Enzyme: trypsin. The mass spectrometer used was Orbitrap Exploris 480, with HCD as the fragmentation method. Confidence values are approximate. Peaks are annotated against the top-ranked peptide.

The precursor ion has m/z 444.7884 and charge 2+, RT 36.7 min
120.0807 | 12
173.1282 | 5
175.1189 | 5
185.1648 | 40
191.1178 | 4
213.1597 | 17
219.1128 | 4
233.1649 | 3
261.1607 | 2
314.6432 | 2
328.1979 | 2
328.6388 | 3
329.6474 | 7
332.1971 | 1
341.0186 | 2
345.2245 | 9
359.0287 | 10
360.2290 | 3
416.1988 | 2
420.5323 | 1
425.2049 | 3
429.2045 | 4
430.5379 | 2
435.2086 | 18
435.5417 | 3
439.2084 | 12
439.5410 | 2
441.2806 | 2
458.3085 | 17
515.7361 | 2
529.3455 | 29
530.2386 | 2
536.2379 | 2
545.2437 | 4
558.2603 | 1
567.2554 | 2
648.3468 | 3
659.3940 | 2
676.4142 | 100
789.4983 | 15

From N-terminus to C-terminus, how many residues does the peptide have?
Its length is 8 residues.

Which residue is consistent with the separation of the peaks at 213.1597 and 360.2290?
gap=147.0693; residue=phenylalanine (F); residue mass=147.0684

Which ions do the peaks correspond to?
{"y1": 175.1189, "y3": 345.2245, "y4": 458.3085, "y5": 529.3455, "y6": 676.4142, "y7": 789.4983, "b2": 213.1597, "b3": 360.2290, "y3-NH3": 328.1979, "y4-NH3": 441.2806, "y6-NH3": 659.3940, "a2": 185.1648, "int. FA-CO": 191.1178, "int. FA": 219.1128, "int. LF-CO": 233.1649, "int. LF": 261.1607, "int. LFA": 332.1971, "imm F": 120.0807}

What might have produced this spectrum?
VLFALGIR
Match confidence: confident, 99%
Close rivals: nothing close

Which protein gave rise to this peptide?
DNA ligase (ligA, F0RF96, Cellulophaga lytica), residues 506 to 513.